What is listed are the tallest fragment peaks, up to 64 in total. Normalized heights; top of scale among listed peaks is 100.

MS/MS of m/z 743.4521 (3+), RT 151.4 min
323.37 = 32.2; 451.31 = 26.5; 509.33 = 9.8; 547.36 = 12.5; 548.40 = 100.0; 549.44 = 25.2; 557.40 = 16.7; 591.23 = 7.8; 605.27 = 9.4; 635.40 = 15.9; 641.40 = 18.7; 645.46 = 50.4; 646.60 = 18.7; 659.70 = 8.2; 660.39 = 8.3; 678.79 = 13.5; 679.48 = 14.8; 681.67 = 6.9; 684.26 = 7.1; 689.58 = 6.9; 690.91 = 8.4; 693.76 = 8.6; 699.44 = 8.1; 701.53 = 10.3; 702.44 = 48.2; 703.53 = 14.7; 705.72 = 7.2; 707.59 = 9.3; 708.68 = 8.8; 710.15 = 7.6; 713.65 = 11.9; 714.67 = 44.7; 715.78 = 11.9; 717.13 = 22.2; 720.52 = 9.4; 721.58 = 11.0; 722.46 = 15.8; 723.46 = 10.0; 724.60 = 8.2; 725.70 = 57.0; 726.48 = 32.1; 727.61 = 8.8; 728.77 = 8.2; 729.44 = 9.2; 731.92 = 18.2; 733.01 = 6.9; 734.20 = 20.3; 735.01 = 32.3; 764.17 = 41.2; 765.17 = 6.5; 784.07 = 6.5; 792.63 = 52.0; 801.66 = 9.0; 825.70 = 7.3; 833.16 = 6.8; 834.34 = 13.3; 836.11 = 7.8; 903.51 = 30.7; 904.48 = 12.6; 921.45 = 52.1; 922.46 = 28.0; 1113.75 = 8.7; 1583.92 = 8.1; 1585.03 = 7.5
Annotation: 451.31 = y1 +K(tmtpro); 548.40 = y2 +P; 645.46 = y3 +P; 323.37 = y3++; 702.44 = y4 +G; 801.66 = y5 +V; 701.53 = b4; 1113.75 = b8; 557.40 = b8++; 678.79 = b10++ +QD; 714.67 = b11++ +A; 764.17 = b12++ +V; 1583.92 = b13 +G; 792.63 = b13++; 641.40 = y10-H2O++; 705.72 = b11-H2O++; 549.44 = y2 13C; 646.60 = y3 13C; 703.53 = y4 13C; 1585.03 = b13 13C
Proposed peptide: (tmtpro)-ILGIIDAIQDAVGPPK(tmtpro)
Match probability: 0.99
Mods: a TMTpro tag on the N-terminus and a TMTpro tag on K16; Formula: C90[13C]14H176N20[15N]4O28; Share of listed intensity explained: 47%; Bonds covered: 8 of 15; Source protein: E3 ubiquitin-protein ligase CBL-B (CBLB, Q13191); Protein positions: 22-37; Species: Homo sapiens; Measured neutral mass: 2227.334 Da; Stretches of unproven order: I1-I4, I5-I8, Q9-D10

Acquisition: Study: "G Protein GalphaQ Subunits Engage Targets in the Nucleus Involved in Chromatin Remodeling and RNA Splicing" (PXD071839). Taxonomy: Homo sapiens. Conditions of this sample: strain: HEK293A; material: cells; extract: streptavidin pulldown of biotinylated proteins; multiplexed conditions: Galphaq(Q209L)-TurboID, Galphaq(wild type)-TurboID, TurboID-CaaX control. Proteolytic enzyme: trypsin. Spectra were acquired by CID fragmentation; the instrument was Orbitrap Fusion. Expect fragment mass errors of up to 0.5 m/z.